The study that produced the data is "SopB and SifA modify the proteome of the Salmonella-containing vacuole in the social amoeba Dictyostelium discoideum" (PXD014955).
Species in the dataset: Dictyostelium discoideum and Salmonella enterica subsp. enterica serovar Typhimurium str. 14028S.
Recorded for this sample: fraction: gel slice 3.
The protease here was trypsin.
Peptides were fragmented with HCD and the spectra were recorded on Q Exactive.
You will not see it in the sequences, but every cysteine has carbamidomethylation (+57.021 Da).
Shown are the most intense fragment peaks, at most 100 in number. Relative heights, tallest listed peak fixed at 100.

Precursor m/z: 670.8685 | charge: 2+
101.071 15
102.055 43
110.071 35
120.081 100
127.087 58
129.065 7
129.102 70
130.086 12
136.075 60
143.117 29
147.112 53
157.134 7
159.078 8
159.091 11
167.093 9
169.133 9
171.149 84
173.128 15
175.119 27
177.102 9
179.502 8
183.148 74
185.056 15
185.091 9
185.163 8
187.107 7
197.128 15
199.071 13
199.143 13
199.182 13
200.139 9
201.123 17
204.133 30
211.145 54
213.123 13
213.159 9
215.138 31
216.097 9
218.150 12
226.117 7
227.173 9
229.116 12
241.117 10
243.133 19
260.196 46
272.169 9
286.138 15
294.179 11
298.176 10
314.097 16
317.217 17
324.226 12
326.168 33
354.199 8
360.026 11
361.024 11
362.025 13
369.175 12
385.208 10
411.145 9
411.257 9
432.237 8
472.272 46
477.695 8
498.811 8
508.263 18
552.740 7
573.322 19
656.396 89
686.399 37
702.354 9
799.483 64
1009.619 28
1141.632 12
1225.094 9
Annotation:
  129.10 y1-18
  799.48 y7
  147.11 y1
  260.20 y2
  472.27 y4
  102.06 immonium E
  686.40 y6
  326.17 int. PDL
  1009.62 y9
  573.32 y5
  314.10 b3-18
  185.06 b2-18
  130.09 y1-17
  324.23 int. PIL
  411.15 b4-18
Sequence: DSEPILLTPDLK, probability 99%
Modifications: none | Mass error: -0.8 ppm | Matched intensity: 30% | Bond coverage: 7 of 11 | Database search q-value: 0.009